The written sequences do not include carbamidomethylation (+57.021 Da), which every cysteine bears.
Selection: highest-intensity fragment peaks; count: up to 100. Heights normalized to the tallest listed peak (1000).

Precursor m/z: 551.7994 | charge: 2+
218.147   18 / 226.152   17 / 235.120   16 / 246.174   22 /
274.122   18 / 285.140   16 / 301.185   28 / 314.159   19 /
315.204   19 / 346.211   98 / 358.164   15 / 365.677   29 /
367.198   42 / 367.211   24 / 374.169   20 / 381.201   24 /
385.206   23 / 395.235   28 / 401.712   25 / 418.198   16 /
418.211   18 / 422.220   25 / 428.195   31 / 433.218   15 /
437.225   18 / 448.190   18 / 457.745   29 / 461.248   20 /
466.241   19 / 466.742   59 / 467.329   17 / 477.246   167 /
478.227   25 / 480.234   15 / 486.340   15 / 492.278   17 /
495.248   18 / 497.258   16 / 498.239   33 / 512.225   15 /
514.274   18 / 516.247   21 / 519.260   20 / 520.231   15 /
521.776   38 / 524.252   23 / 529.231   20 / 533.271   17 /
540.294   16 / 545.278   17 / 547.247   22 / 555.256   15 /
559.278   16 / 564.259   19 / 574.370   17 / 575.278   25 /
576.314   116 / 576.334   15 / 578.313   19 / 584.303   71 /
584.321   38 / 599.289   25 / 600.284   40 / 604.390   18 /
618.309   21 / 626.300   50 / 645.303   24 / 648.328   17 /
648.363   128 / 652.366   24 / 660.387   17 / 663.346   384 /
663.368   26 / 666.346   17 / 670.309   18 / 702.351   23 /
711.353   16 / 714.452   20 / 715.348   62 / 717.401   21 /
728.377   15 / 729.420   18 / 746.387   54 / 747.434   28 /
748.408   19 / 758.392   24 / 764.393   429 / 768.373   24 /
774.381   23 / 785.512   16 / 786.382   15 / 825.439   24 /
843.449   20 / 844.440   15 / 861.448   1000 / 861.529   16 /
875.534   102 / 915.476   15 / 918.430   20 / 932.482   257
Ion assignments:
ion	m/z
y_2 +AK	218.147
y_4 +GA	346.211
y_5 +M	477.246
y_6 +V	576.314
y_7 +S	663.346
y_8 +T	764.393
y_9 +P	861.448
y_10 +A	932.482
y_10^2	466.742
y_8-H2O	746.387
y_9-H2O^2	422.220
internal PTSV	385.206
internal PTSVM	516.247
Peptide call: AVAPTSVMGAAK
Confidence in the match: 99%
PTMs: none; Elemental formula: C47H83N13O15S; Calculated mass: 1101.5852 Da; Mass error: -0.9 ppm; Bond coverage: 8 of 11; Organism: Caulobacter vibrioides; Measured neutral mass: 1101.584 Da; Residues whose order the peaks leave open: A1-V2, G9-A10, A11-K12
Probably mixed in: IDKVGVFTPK [z=2] - y_4 492.278, y_6 648.363, y_7 747.434, y_8 875.534

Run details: This sample is of Caulobacter vibrioides NA1000 origin. Experimental condition: strain: NA1000; material: whole cells. The enzyme used for digestion was trypsin. The measurements were made on timsTOF Pro.